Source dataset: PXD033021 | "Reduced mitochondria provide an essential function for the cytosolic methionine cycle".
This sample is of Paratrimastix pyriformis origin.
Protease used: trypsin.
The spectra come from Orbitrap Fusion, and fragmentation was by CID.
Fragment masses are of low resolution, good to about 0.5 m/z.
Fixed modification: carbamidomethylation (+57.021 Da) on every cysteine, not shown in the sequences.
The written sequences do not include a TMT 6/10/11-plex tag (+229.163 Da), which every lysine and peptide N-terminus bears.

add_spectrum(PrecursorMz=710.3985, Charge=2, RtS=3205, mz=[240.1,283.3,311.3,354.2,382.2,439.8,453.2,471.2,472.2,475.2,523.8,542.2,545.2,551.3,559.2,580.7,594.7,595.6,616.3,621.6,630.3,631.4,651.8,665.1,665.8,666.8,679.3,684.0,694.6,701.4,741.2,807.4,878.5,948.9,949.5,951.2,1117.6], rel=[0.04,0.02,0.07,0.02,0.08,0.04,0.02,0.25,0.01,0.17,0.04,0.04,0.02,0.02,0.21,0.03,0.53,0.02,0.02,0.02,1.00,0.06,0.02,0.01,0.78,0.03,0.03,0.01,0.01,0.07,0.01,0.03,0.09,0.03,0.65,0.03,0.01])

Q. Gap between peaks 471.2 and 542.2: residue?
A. Between the peaks lies a gap of 71.0, matching alanine (A), for which the residue mass is 71.0.

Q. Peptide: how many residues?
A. The peptide has 13 residues.

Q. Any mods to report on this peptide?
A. Negative.

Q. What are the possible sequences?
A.
- AHLQQAAPAAAAA (very high, 99%)

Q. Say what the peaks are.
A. 471.2 (y6), 542.2 (y7), 551.3 (b3), 679.3 (b4), 807.4 (b5), 878.5 (b6), 439.8 (b6 2+), 949.5 (b7), 475.2 (b7 2+), 523.8 (b8 2+), 1117.6 (b9), 559.2 (b9 2+), 594.7 (b10 2+), 630.3 (b11 2+), 665.8 (b12 2+), 453.2 (y6-H2O), 701.4 (precursor-H2O 2+), 472.2 (y6 M+1)

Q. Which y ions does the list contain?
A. y6 and y7.